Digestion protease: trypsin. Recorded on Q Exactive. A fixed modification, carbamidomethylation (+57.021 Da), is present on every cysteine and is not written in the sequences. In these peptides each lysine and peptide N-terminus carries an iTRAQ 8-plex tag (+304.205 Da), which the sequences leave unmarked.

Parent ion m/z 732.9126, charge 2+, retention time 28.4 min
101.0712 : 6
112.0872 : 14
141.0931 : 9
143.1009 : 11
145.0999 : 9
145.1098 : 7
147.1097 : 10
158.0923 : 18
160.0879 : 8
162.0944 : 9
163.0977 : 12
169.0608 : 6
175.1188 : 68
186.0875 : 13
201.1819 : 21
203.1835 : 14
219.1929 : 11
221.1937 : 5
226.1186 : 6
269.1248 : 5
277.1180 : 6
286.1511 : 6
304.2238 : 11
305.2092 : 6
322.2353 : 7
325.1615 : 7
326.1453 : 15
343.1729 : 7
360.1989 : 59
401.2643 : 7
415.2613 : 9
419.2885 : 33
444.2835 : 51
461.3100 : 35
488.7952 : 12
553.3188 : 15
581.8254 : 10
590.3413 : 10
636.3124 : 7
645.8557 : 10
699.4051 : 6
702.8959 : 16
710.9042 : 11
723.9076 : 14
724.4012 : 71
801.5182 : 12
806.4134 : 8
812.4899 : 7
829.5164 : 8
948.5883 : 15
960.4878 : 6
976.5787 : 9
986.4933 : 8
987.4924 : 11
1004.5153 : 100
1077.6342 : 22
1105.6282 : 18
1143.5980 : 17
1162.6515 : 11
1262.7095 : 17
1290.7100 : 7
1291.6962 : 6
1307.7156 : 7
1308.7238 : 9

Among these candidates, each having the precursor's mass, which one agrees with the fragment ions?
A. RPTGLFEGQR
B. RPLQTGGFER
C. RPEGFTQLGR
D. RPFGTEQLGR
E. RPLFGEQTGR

Option A: RPTGLFEGQR. b and y ions matched to peaks: 16 for A, 5 for B, 5 for C, 5 for D and 5 for E.

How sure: very high, 99%
Interpreted peaks: y1+ at 175.1188 | y3+ at 360.1989 | y5+ at 636.3124 | y7+ at 806.4134 | y9+ at 1004.5153 | b1+ at 461.3100 | b5+ at 829.5164 | b5++ at 415.2613 | b6+ at 976.5787 | b6++ at 488.7952 | b7+ at 1105.6282 | b7++ at 553.3188 | b8+ at 1162.6515 | b8++ at 581.8254 | b9+ at 1290.7100 | b9++ at 645.8557 | y1-NH3+ at 158.0923 | y2-NH3+ at 286.1511 | y3-NH3+ at 343.1729 | y9-H2O+ at 986.4933 | y9-NH3+ at 987.4924 | b4-NH3+ at 699.4051 | b5-NH3+ at 812.4899 | a5+ at 801.5182 | a6+ at 948.5883 | a7+ at 1077.6342 | a9+ at 1262.7095 | precursor-H2O++ at 723.9076 | precursor-NH3++ at 724.4012 | internal-GQ at 186.0875 | internal-FE at 277.1180 | imm. Q at 101.0712 | imm. R-NH3 at 112.0872 | whole tag at 305.2092